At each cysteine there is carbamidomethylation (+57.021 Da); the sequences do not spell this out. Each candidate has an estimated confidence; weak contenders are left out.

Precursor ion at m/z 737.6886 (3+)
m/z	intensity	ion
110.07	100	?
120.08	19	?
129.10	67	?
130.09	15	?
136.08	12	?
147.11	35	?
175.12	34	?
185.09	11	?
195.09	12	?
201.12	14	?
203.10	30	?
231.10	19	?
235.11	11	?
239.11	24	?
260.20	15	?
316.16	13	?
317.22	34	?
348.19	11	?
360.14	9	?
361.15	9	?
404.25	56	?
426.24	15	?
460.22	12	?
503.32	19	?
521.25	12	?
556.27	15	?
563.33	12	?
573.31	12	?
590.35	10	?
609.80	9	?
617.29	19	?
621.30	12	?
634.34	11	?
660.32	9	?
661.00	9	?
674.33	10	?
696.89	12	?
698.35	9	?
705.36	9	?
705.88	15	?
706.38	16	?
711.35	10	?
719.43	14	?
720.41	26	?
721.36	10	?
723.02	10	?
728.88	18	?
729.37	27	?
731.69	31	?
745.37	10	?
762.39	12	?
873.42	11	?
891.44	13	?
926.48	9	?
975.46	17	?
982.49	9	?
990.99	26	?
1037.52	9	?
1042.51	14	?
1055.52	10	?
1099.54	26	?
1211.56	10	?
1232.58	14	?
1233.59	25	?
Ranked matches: unidentified
Observed mass: 2210.044 Da

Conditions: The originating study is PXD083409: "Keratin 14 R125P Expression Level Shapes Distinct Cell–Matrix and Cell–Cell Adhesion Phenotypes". Sample origin: Homo sapiens. Sample details: material: integrin adhesion complexes from keratinocytes; time: 72 h culture; extract: DTBP-crosslinked integrin adhesion complex isolation, in-gel trypsin digestion. Protein cleavage by trypsin. The instrument in this experiment was Q Exactive HF.